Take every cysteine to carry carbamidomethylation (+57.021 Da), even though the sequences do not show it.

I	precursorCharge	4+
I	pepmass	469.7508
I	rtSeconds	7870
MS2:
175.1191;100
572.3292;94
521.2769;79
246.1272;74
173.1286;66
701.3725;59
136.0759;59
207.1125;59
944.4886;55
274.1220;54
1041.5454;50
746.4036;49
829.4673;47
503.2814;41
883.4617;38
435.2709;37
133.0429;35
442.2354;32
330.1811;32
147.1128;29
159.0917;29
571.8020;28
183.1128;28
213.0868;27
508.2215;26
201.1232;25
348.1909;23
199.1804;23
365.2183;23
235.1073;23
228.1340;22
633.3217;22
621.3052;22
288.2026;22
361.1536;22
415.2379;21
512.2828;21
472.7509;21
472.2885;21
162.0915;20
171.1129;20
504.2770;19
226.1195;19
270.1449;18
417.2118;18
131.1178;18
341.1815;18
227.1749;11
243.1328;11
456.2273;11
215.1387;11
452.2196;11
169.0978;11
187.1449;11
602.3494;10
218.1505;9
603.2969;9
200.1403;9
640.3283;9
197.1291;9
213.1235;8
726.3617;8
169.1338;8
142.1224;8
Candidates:
  FSLCILTPDKEHFIR, 0.99
Formula: C86H134N22O23S; Precursor error: +1.5 ppm; Intensity explained: 66%; Backbone bonds with an ion: 13 of 14; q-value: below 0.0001
Fragment matches: 175.1191 (y(1)); 572.3292 (y(4)); 521.2769 (y(8)++); 246.1272 (internal LC-CO); 173.1286 (internal SL-CO); 701.3725 (y(5)); 207.1125 (a(2)); 944.4886 (y(7)); 274.1220 (internal LC); 1041.5454 (y(8)); 829.4673 (y(6)); 435.2709 (y(3)); 133.0429 (immonium C(cam)); 330.1811 (b(3)-H2O); 571.8020 (y(9)++); 183.1128 (internal SL-H2O); 213.0868 (internal PD); 508.2215 (b(4)); 201.1232 (internal SL); 348.1909 (b(3)); 199.1804 (internal IL-CO); 235.1073 (b(2)); 621.3052 (b(5)); 288.2026 (y(2)); 361.1536 (internal SLC); 415.2379 (y(6)++); 472.7509 (y(7)++); 341.1815 (internal PDK); 227.1749 (internal IL); 215.1387 (internal LT); 187.1449 (internal LT-CO); 603.2969 (b(5)-H2O); 197.1291 (internal LT-H2O)

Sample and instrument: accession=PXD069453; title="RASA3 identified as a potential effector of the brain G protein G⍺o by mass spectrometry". The sample was taken from Mus musculus. The sample: material: whole brain lysate immunoprecipitate; treatment: anti-Gαo IP, GDP; dose: 100 µM nucleotide; extract: gel plug in-gel tryptic digest. The enzyme used for digestion was trypsin. The mass spectrometer was Q Exactive Plus.